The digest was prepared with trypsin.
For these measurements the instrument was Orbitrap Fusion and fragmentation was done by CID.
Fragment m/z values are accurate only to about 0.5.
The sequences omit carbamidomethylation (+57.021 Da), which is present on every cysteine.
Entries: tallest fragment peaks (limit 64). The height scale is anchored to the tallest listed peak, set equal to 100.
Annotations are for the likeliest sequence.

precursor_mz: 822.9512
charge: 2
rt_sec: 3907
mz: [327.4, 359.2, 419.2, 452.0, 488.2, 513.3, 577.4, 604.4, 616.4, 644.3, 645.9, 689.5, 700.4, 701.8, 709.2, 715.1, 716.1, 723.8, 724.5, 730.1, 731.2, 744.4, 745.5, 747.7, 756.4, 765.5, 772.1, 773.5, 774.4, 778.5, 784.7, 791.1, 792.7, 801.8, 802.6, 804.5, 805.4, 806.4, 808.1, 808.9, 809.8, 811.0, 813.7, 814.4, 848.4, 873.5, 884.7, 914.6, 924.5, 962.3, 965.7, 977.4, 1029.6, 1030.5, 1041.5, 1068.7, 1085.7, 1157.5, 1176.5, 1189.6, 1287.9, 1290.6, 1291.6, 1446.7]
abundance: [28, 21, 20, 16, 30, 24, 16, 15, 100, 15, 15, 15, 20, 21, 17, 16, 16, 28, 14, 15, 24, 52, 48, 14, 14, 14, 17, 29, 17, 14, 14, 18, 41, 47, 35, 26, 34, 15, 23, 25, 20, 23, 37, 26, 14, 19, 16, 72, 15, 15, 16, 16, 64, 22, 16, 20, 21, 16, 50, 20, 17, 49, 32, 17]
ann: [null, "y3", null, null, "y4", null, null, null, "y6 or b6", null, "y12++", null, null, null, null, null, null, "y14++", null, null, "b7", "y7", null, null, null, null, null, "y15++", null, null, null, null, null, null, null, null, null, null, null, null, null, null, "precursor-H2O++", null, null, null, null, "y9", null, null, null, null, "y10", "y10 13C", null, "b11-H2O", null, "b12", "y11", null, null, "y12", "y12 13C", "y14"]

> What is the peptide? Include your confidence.
1) VVGVNFDGLQGAELAR	very high, 99%